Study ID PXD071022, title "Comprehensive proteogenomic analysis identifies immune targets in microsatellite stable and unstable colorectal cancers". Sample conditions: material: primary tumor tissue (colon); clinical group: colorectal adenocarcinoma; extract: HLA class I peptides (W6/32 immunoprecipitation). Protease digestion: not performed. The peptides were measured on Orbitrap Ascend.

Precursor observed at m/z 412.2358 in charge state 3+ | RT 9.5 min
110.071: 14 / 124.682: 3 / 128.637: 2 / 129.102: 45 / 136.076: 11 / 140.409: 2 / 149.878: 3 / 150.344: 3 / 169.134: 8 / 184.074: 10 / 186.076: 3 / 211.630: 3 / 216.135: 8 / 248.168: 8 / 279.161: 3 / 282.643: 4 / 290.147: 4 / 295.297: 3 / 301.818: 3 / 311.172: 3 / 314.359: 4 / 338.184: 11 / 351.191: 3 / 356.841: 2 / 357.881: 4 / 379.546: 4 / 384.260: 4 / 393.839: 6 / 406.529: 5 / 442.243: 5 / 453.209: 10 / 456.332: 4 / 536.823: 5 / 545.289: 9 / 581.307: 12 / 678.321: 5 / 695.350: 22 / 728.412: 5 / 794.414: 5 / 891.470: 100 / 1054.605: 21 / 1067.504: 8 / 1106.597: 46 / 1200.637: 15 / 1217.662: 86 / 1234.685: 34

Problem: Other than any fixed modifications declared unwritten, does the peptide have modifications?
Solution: None to report.

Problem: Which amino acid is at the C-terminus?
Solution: Residue: tyrosine (Y).

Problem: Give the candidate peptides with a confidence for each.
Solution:
  KSKPVNKDRY | 99%

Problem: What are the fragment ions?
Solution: 338.18 = y2, 453.21 = y3, 581.31 = y4, 695.35 = y5, 794.41 = y6, 891.47 = y7, 1106.60 = y9, 216.14 = b2, 282.64 = y4-NH3++, 678.32 = y5-NH3, 545.29 = y9-NH3++, 1234.69 = parent, 311.17 = internal-PVN, 136.08 = Y immonium

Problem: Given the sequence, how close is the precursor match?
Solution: Theoretical m/z = 412.2349, thus error = +2.1 ppm.

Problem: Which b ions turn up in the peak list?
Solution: b2.

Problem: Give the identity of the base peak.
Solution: Peak at m/z 891.470, assigned y7: the last 7 residues (PVNKDRY), charge 1+.